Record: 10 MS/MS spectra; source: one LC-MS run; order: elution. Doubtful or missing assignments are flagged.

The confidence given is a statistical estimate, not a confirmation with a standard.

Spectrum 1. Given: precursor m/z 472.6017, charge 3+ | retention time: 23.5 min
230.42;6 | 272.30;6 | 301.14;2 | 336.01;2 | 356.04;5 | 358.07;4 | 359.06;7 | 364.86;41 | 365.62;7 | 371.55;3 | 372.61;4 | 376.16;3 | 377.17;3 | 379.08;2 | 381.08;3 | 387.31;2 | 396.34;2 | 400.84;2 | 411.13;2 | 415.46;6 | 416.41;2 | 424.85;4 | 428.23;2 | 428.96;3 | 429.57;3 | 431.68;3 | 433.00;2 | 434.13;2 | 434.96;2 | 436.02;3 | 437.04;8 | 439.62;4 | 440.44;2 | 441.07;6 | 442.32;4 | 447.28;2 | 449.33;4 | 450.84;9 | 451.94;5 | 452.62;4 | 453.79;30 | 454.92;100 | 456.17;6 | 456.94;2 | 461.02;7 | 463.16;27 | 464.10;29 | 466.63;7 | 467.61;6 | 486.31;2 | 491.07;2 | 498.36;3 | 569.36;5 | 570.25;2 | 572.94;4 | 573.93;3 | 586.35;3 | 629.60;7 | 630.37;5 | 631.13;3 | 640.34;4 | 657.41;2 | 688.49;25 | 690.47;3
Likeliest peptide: K[+229.1629]AGSDAAASRPR
Confidence: 40%
Close rivals: [+229.1629]-KAGSDAAASRPR (confidence 40%)
Localization is not certain.
Assigned peaks (first sequence):
- y3, 428.23
- y5, 586.35
- y6, 657.41
- y7^2, 364.86
- b3, 486.31
- b5, 688.49

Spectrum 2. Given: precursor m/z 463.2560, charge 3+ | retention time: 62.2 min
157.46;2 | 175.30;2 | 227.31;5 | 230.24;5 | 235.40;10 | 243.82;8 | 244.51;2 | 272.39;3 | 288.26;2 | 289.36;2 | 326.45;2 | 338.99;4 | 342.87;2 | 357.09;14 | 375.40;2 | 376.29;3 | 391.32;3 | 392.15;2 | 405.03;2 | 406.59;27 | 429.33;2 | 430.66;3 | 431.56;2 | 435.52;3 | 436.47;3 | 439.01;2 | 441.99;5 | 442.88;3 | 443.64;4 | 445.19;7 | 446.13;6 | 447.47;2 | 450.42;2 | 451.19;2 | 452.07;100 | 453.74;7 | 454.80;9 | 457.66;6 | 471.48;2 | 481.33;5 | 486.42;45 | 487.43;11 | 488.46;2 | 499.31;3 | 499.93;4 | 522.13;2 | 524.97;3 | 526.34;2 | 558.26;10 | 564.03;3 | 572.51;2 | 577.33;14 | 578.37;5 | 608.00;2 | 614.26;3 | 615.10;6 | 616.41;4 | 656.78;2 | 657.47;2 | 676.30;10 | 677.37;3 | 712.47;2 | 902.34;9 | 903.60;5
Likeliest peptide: K[+229.1629]QPEVWESR
Confidence: 75%
Assigned peaks:
- y3, 391.32
- y4, 577.33
- y5, 676.30
- y7, 902.34
- y7^2, 452.07
- b2, 486.42
- b4, 712.47
- b4^2, 357.09
- b5^2, 406.59
- b6^2, 499.31
- b7^2, 564.03
- b2 isotope, 487.43
- y4 isotope, 578.37
- y5 isotope, 677.37

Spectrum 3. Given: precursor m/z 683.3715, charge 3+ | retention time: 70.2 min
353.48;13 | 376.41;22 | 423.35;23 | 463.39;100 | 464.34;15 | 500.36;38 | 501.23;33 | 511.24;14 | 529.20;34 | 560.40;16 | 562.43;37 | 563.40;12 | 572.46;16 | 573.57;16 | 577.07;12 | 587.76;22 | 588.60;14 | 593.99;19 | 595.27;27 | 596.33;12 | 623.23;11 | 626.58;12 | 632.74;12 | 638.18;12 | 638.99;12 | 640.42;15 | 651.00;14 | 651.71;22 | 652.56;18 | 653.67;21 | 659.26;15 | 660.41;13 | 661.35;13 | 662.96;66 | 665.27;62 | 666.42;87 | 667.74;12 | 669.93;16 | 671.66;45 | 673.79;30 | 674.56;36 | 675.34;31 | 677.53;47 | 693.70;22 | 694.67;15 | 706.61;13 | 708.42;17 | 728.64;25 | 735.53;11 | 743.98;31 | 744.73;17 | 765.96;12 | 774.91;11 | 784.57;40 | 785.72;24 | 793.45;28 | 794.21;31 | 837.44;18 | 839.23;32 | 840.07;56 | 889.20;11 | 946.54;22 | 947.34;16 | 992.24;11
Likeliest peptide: VATVPQHATSGPGPADVSK[+229.1629]
Confidence: 99%
Modifications: a TMT 6/10/11-plex tag on K19 | Monoisotopic mass: 2047.0901 Da | Protein match: Filamin-A (Flna, Q8BTM8) | Organism: Mus musculus
Assigned peaks:
- y1, 376.41
- y2, 463.39
- y3, 562.43
- y4, 677.53
- y8^2, 500.36
- y9^2, 529.20
- y10^2, 572.46
- y11^2, 623.23
- y16^2, 889.20
- b14^2, 651.00
- b16^2, 743.98
- b17^2, 793.45
- y2 isotope, 464.34
- y3 isotope, 563.40

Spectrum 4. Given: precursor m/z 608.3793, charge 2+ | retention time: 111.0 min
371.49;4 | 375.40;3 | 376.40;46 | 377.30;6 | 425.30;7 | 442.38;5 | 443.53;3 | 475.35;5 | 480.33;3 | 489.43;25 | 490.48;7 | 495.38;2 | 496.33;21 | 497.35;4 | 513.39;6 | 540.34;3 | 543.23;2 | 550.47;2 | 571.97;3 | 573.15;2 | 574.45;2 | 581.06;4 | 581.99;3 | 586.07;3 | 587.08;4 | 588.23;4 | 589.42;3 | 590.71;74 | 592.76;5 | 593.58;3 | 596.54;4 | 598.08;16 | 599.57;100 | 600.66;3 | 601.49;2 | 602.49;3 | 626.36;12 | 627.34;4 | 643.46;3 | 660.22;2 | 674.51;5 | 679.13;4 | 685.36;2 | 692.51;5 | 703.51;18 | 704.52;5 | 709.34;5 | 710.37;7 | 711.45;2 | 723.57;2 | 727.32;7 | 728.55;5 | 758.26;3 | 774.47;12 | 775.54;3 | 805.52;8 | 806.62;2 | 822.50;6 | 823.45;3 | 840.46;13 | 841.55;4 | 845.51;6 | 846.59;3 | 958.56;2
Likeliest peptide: QELAALTLK[+229.1629]
Confidence: 99%
Modifications: a TMT 6/10/11-plex tag on K9 | Monoisotopic mass: 1214.7437 Da | Protein match: SUN domain-containing protein 2 (Sun2, Q8BJS4) | Organism: Mus musculus
Assigned peaks:
- y1, 376.40
- y2, 489.43
- y3, 590.71
- y4, 703.51
- y5, 774.47
- y6, 845.51
- b4, 442.38
- b5, 513.39
- b6, 626.36
- b7, 727.32
- b8, 840.46
- b4-NH3, 425.30
- b5-NH3, 496.33
- b7-H2O, 709.34
- b7-NH3, 710.37
- b8-H2O, 822.50
- precursor-H2O^2, 599.57
- y1 isotope, 377.30
- y2 isotope, 490.48
- b5-NH3 isotope, 497.35
- b6 isotope, 627.34
- y4 isotope, 704.52
- b7-NH3 isotope, 711.45
- y5 isotope, 775.54
- b8 isotope, 841.55
- y6 isotope, 846.59

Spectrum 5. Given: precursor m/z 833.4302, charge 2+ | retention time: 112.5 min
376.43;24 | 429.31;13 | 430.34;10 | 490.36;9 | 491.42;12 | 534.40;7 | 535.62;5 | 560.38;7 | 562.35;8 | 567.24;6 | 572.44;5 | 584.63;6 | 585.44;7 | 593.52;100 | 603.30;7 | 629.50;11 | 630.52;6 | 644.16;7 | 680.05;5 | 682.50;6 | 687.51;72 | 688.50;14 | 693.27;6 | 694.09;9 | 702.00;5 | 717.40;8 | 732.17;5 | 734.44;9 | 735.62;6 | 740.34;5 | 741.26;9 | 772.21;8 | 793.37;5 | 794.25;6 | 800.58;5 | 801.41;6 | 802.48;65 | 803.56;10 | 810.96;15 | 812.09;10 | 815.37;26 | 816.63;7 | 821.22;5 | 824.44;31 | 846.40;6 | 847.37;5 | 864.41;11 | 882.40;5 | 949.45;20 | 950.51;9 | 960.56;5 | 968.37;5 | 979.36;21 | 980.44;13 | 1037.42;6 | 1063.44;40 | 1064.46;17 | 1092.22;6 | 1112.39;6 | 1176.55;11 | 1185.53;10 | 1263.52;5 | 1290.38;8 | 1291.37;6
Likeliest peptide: VSSESINFDPVDK[+229.1629]
Confidence: 99%
Modifications: a TMT 6/10/11-plex tag on K13 | Monoisotopic mass: 1664.8460 Da | Protein match: Interleukin-6 receptor subunit beta (Il6st, Q00560) | Organism: Mus musculus
Assigned peaks:
- y1, 376.43
- y2, 491.42
- y4, 687.51
- y5, 802.48
- y6, 949.45
- y7, 1063.44
- y8, 1176.55
- b5, 490.36
- b6, 603.30
- b7, 717.40
- b8, 864.41
- b9, 979.36
- b12, 1290.38
- y3-H2O, 572.44
- b6-H2O, 585.44
- b8-H2O, 846.40
- precursor-H2O^2, 824.44
- y4 isotope, 688.50
- y5 isotope, 803.56
- y6 isotope, 950.51
- b9 isotope, 980.44
- y7 isotope, 1064.46
- b12 isotope, 1291.37

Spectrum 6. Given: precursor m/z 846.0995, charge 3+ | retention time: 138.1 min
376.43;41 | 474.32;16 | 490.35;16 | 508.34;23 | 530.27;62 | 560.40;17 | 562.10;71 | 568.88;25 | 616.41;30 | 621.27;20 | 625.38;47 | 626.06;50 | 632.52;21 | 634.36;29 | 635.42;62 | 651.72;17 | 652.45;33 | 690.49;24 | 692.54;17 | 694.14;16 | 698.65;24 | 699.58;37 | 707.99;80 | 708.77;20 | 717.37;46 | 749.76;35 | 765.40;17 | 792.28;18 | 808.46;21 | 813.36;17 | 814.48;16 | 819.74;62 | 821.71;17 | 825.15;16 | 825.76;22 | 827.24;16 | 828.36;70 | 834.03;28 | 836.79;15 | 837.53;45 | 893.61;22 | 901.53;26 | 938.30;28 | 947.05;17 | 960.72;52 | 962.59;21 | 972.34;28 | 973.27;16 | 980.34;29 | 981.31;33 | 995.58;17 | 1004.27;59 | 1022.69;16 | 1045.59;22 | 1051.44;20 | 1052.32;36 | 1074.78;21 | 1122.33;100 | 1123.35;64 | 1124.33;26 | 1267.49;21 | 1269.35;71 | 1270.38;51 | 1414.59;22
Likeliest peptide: GRPIISASASLTIFPSM[+15.9949]FNPEER
Confidence: 65%
Assigned peaks:
- y4, 530.27
- y7, 938.30
- y9, 1122.33
- y10, 1269.35
- y10^2, 635.42
- y22^3, 827.24
- b13, 1267.49
- b13^2, 634.36
- b14, 1414.59
- b14^2, 707.99
- b18^2, 947.05
- b19^2, 1004.27
- b20^2, 1052.32
- b8-NH3, 765.40
- b12-H2O^2, 568.88
- b13-H2O^2, 625.38
- y9 isotope, 1123.35
- y10 isotope, 1270.38

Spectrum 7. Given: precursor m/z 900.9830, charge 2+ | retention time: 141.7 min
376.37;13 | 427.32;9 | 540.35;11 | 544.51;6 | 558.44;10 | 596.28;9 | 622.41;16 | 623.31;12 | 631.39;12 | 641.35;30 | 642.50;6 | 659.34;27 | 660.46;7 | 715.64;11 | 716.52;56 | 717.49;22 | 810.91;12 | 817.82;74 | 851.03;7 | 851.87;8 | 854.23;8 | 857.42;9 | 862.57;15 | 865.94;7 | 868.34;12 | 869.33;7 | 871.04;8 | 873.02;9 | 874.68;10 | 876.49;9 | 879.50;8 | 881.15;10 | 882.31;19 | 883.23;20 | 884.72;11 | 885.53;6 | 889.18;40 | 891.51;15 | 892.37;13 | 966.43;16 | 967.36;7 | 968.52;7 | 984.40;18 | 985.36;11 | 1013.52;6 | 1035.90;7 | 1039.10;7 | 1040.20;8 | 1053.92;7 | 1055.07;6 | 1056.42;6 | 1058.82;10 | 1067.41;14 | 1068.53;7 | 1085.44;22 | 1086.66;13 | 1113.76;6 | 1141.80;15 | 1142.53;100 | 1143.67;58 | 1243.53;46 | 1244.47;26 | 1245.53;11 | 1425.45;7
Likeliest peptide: ELDSITPDITPGWK[+229.1629]
Confidence: 90%
Modifications: a TMT 6/10/11-plex tag on K14 | Monoisotopic mass: 1799.9508 Da | Protein match: MICOS complex subunit Mic60 (Immt, Q8CAQ8) | Organism: Mus musculus
Assigned peaks:
- y1, 376.37
- y4, 716.52
- y8, 1142.53
- y9, 1243.53
- y9^2, 622.41
- b5, 558.44
- b6, 659.34
- b9, 984.40
- b10, 1085.44
- y2-H2O, 544.51
- b4-H2O, 427.32
- b5-H2O, 540.35
- b6-H2O, 641.35
- b9-H2O, 966.43
- b10-H2O, 1067.41
- a6, 631.39
- b6-H2O isotope, 642.50
- b6 isotope, 660.46
- y4 isotope, 717.49
- b9-H2O isotope, 967.36
- b9 isotope, 985.36
- b10-H2O isotope, 1068.53
- y8 isotope, 1143.67
- y9 isotope, 1244.47

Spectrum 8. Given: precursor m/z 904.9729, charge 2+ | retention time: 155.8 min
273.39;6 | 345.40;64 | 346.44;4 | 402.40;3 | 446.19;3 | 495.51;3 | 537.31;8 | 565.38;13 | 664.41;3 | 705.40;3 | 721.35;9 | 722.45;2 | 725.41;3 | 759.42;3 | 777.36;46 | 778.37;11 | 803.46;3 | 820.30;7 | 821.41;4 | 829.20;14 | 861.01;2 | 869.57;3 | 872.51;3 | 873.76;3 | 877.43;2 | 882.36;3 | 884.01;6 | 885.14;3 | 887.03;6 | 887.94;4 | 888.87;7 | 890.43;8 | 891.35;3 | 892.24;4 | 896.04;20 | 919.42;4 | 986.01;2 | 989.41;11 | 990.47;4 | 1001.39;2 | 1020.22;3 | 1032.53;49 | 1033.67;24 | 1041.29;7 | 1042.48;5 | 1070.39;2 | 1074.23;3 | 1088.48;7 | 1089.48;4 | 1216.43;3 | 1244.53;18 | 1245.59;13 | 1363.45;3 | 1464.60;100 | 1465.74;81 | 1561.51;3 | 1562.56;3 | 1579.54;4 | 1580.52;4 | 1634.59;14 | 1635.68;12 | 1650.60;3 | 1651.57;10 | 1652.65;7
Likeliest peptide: [+229.1629]-N[+0.9840]GYPDLVVGAFGVDR
Confidence: 99%
Modifications: a TMT 6/10/11-plex tag on the N-terminus and deamidation on N1 | Monoisotopic mass: 1807.9308 Da | Protein match: Integrin alpha-V (Itgav, P43406) | Organism: Mus musculus
Assigned peaks:
- y4, 446.19
- y6, 664.41
- y7, 721.35
- y8, 820.30
- y9, 919.42
- y10, 1032.53
- y12, 1244.53
- y14, 1464.60
- b1, 345.40
- b5, 777.36
- b6, 890.43
- b7, 989.41
- b8, 1088.48
- b10, 1216.43
- b11, 1363.45
- b14, 1634.59
- y8-NH3, 803.46
- b5-H2O, 759.42
- b6-H2O, 872.51
- b8-H2O, 1070.39
- a3, 537.31
- b3 or y11-H2O^2, 565.38
- precursor-H2O^2, 896.04
- y7 isotope, 722.45
- b5 isotope, 778.37
- y8 isotope, 821.41
- b6 isotope, 891.35
- b7 isotope, 990.47
- y10 isotope, 1033.67
- b8 isotope, 1089.48
- y12 isotope, 1245.59
- y14 isotope, 1465.74
- b14 isotope, 1635.68

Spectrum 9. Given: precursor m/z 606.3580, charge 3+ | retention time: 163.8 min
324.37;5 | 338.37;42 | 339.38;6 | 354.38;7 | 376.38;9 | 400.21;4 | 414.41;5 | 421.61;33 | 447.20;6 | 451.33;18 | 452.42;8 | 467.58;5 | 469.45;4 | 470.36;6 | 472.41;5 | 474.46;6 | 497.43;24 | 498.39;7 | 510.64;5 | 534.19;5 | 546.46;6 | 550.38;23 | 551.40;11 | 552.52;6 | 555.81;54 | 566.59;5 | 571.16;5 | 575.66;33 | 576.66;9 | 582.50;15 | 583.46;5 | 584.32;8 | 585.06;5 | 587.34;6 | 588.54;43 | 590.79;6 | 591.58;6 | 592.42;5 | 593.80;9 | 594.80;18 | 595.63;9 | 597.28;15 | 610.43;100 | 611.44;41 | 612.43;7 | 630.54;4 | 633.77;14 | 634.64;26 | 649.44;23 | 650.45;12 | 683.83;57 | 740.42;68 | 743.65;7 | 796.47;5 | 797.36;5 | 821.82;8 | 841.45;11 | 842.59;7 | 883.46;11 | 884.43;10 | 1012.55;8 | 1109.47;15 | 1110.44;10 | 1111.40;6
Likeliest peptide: [+229.1629]-GPILPPESFVVLYR isolated at M+1
Confidence: 99%
Modifications: a TMT 6/10/11-plex tag on the N-terminus | Monoisotopic mass: 1815.0497 Da | Protein match: Procollagen C-endopeptidase enhancer 1 (Pcolce, Q61398) | Organism: Mus musculus
Assigned peaks:
- y2, 338.37
- y3, 451.33
- y4, 550.38
- y5, 649.44
- y6, 796.47
- y7, 883.46
- y8, 1012.55
- b3, 497.43
- b4, 610.43
- b10^2, 633.77
- b11^2, 683.83
- b12^2, 740.42
- b9-H2O^2, 575.66
- a3, 469.45
- a4, 582.50
- b3 isotope, 498.39
- y4 isotope, 551.40
- b4 isotope, 611.44
- y5 isotope, 650.45

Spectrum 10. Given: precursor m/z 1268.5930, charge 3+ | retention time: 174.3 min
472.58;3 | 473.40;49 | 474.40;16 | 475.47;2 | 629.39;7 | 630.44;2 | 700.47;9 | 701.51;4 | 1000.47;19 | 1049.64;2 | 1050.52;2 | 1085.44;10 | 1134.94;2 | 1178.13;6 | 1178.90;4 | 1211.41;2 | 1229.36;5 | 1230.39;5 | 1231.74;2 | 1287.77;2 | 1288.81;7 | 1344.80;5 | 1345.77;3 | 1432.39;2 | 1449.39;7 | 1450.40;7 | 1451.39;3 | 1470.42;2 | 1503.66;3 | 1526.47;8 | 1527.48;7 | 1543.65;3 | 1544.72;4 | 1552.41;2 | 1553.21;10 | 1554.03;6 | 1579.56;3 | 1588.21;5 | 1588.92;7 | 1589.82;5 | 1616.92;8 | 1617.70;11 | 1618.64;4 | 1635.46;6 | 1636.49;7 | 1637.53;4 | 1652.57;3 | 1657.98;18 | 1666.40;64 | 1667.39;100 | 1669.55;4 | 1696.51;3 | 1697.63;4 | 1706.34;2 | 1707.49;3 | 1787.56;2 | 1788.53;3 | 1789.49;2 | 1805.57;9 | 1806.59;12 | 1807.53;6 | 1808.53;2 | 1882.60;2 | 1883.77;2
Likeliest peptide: QASSVYDDSYLGYSVAVGEFSGDDTEDFVAGVPK[+229.1629]
Confidence: 90%
Modifications: a TMT 6/10/11-plex tag on K34 | Monoisotopic mass: 3802.7577 Da | Protein match: Integrin alpha-5 (Itga5, P11688) | Organism: Mus musculus
Assigned peaks:
- y2, 473.40
- y4, 629.39
- y5, 700.47
- y17^2, 1000.47
- y18^2, 1049.64
- y19^2, 1085.44
- y21^2, 1178.13
- y24^2, 1344.80
- b11, 1229.36
- b13, 1449.39
- b17, 1805.57
- b30^2, 1588.21
- b31^2, 1616.92
- b11-H2O, 1211.41
- b15-H2O, 1617.70
- b29-H2O^2, 1543.65
- y29^2 or b32^2, 1666.40
- y2 isotope, 474.40
- y4 isotope, 630.44
- y5 isotope, 701.51
- b13 isotope, 1450.40

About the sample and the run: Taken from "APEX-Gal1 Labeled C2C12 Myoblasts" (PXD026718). The specimen is from Mus musculus. The study looks for cell-surface interaction partners of the glycan binding protein galectin-1 in mouse myoblasts, since these interactions influence myogenic differentiation. A proximity labeling (APEX) galectin-1 construct biotinylated nearby proteins, which were enriched on streptavidin and quantified by TMT-multiplexed LC-MS/MS. Sample details: strain: C2C12; material: myoblast cells; treatment: APEX-galectin-1 proximity labeling; extract: streptavidin enrichment of biotinylated proteins. Digestion was done with trypsin. MS instrument: Orbitrap Fusion | fragmentation: CID. MS2 resolution: low (0.5 m/z tolerance).